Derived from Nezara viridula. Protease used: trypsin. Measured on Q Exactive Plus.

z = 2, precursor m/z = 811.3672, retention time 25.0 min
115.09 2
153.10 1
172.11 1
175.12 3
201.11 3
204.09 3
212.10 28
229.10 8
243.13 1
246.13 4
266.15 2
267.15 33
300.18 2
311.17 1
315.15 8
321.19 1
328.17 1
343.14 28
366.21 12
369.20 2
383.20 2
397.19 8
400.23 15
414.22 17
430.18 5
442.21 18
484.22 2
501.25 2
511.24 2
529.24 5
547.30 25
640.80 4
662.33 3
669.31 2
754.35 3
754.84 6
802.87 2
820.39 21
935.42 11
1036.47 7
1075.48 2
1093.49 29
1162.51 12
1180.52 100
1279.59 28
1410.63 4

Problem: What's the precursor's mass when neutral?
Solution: (m/z − 1.00728) × 2 = 1620.720 Da.

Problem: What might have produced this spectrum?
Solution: GGPMVSGTDGTDFPQR [99%]

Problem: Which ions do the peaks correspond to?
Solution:
  175.12 y1
  400.23 y3
  547.30 y4
  662.33 y5
  820.39 y7
  935.42 y8
  1036.47 y9
  1093.49 y10
  1180.52 y11
  1279.59 y12
  1410.63 y13
  754.35 y14^2+
  212.10 b3
  343.14 b4
  442.21 b5
  529.24 b6
  383.20 y3-NH3
  1075.48 y10-H2O
  1162.51 y11-H2O
  511.24 b6-H2O
  669.31 b8-H2O
  315.15 a4
  414.22 a5
  501.25 a6
  201.11 int. PM-CO
  229.10 int. PM
  328.17 int. PMV

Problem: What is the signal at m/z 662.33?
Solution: What appears at m/z 662.33 is y5, namely the last 5 residues (DFPQR), charge 1+.